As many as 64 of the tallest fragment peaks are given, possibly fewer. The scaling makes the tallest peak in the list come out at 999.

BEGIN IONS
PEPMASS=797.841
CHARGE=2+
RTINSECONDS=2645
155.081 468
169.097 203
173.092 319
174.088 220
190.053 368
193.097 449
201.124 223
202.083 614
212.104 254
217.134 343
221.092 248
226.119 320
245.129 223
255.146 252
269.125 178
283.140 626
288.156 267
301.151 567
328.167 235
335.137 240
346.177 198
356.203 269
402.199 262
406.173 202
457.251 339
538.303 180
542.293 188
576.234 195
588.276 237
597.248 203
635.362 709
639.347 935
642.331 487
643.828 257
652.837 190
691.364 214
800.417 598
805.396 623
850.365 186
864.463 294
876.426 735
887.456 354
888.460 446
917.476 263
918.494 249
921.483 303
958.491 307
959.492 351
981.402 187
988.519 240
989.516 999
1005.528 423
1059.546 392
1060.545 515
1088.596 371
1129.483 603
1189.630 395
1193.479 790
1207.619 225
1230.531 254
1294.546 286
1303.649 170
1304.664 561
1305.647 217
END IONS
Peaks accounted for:
850.365,y6
981.402,y7 +M
1193.479,y9 +PD
597.248,y9(2+)
1294.546,y10 +T
202.083,b2 +NS
301.151,b3 +V
402.199,b4 +T
1129.483,y9-CH4SO
1230.531,y10-CH4SO
283.140,b3-H2O
174.088,a2
Match: NSVTPDMMEEM(ox)YK(+4) (0.40); alternatively NSVTPDMM(ox)EEMYK(+4) (0.25)
Neutral mass: 1593.667 Da

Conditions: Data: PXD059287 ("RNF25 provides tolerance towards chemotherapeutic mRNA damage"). The sample was sourced from Homo sapiens. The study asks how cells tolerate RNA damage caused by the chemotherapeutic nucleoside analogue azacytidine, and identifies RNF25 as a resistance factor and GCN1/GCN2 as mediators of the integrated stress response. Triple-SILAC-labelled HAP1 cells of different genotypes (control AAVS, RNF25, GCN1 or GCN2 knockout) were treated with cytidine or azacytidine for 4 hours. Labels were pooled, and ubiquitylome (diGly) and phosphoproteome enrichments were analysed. Conditions of this sample: strain: HAP1; material: cells; dose: 5 µM; time: 4 hours; extract: diGly (ubiquitin remnant) peptide enrichment. Proteins were subjected to digestion with trypsin. Peptides were fragmented with HCD and the spectra were recorded on Q Exactive Plus.